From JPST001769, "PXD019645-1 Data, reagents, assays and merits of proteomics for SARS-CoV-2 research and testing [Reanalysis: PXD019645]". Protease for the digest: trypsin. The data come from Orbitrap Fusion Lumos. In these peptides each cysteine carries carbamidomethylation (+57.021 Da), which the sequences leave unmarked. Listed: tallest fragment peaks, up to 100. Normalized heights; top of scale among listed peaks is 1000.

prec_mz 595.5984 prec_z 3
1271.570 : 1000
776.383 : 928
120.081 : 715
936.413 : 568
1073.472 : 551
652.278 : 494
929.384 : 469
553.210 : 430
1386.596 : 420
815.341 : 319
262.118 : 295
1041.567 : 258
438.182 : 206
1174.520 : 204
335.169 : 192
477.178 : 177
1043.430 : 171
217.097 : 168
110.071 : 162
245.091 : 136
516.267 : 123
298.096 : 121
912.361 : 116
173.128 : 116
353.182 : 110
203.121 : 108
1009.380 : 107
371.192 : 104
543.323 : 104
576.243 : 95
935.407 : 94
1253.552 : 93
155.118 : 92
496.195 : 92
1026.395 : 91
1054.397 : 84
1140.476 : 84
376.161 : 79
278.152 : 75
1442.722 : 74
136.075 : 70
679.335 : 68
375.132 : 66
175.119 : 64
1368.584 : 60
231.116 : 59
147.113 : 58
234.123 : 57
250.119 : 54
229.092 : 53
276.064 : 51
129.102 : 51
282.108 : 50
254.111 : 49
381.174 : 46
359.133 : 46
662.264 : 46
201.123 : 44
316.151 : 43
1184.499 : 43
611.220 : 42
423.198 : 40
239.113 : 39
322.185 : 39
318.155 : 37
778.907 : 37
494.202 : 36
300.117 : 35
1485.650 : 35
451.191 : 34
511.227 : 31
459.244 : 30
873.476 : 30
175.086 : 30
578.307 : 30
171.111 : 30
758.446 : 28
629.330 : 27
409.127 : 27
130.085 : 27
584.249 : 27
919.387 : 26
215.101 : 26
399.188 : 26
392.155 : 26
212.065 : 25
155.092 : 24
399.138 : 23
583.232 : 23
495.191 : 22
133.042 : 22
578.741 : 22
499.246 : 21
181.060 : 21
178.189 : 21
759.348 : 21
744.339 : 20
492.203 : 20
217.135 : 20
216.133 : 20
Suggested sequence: [Gln->pyro-Glu]-QSTVDPTHCPYGHFR (prob. 99%)
Elemental formula: C78H109N23O24S
Monoisotopic mass: 1783.7737 Da
Intensity explained: 50%
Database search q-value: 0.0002
Precursor neutral mass: 1783.773 Da
Peak assignments: 175.12 y1+, 322.19 y2+, 459.24 y3+, 516.27 y4+, 679.34 y5+, 776.38 y6+, 936.41 y7+, 1073.47 y8+, 1174.52 y9+, 1271.57 y10+, 1386.60 y11+, 300.12 b3+, 399.19 b4+, 499.25 y4-NH3+, 919.39 y7-NH3+, 1253.55 y10-H2O+, 1368.58 y11-H2O+, 181.06 b2-H2O+, 282.11 b3-H2O+, 381.17 b4-H2O+, 371.19 a4+, 173.13 TV-CO internal, 201.12 TV internal, 215.10 VD internal, 239.11 TH internal, 298.10 HC internal, 316.15 TVD internal, 451.19 DPTH internal, 496.20 PTHC internal, 110.07 immonium H, 120.08 immonium F, 133.04 immonium C(cam), 136.08 immonium Y